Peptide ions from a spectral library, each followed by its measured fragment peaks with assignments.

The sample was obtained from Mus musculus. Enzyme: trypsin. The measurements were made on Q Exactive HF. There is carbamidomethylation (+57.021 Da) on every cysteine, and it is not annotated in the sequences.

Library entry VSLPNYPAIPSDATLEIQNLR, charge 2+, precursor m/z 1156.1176
169.097 3.7 (b2-H2O)
175.119 1.4 (y1)
212.103 18.4 (int. PN)
229.130 2.5
282.181 4.0 (b3-H2O)
330.144 1.9
332.160 2.4 (int. YPA)
347.171 4.0
375.166 17.9 (int. PNY)
394.208 3.8
417.250 1.4
429.218 1.7
474.234 2.2
515.262 1.4
526.230 4.8
530.306 2.2 (y4)
543.255 6.2 (int. PNYPA)
557.271 5.4
611.319 2.4
628.345 3.3
629.338 2.0
639.316 2.3
643.389 6.1 (y5)
646.355 1.4 (a6)
656.340 7.4 (b6-H2O)
674.351 1.6 (b6)
772.431 2.6 (y6)
885.520 1.5 (y7)
986.566 1.8 (y8)
1057.599 22.0 (y9)
1172.618 1.7 (y10)
1259.654 2.5 (y11)
1338.699 2.3 (y12-H2O)
1339.690 6.1 (y12-NH3)
1356.711 100.0 (y12)
1359.708 1.7
1469.792 6.6 (y13)
1540.840 4.4 (y14)
1637.884 69.0 (y15)
1800.973 1.5 (y16)
Probability correct: 0.99

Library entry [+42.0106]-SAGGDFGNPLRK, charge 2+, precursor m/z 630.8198
120.081 35.6 (imm(F))
127.087 16.3
129.066 11.7 (int. AG)
129.103 17.6 (y1-H2O)
136.076 17.0
141.102 11.5
143.118 11.2
147.113 11.3 (y1)
155.082 12.7
175.119 30.4
183.077 62.0 (b2-H2O)
186.088 12.3 (int. AGG)
186.124 31.6
200.139 14.6
201.087 14.2 (b2)
230.077 16.4 (int. GGD)
232.112 37.8
238.082 10.5
258.109 31.0 (b3)
301.114 43.5 (int. AGGD)
310.177 12.3
385.256 20.9
513.351 77.7 (y4)
536.272 17.6
556.327 18.1
595.320 10.4
627.394 21.3 (y5)
667.390 18.8 (y6-NH3)
684.416 85.8 (y6)
703.390 20.5
757.383 13.0
831.484 100.0 (y7)
838.442 26.3
946.510 26.6 (y8)
1000.494 13.5
1003.529 31.9 (y9)
1060.551 56.9 (y10)
1108.507 16.6
1216.593 15.5
1260.620 81.9
Probability correct: 0.99

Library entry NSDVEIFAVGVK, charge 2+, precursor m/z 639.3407
120.081 26.5 (imm(F))
129.102 18.9 (y1-H2O)
130.086 14.2 (y1-NH3)
141.103 15.1
147.113 24.3 (y1)
157.061 23.9
171.076 10.9
174.088 34.7 (a2)
175.119 17.5
183.149 74.4
184.072 13.6 (b2-H2O)
185.056 26.7 (b2-NH3)
187.144 47.3
202.083 73.3 (b2)
203.067 11.8
211.144 65.9
215.383 18.1
282.181 26.0
299.099 12.7 (b3-H2O)
300.082 17.1 (b3-NH3)
303.203 40.5 (y3)
303.825 12.8
317.109 37.4 (b3)
402.271 30.8 (y4)
432.221 13.8
473.308 21.7 (y5)
531.326 17.8
602.327 29.9
620.374 39.0 (y6)
694.391 44.3
715.414 35.7
733.462 43.3 (y7)
759.433 21.9
854.419 100.0
862.506 48.0 (y8)
961.569 11.7 (y9)
967.505 29.1
998.565 97.4
1064.564 30.9
1069.597 18.5
Probability correct: 0.99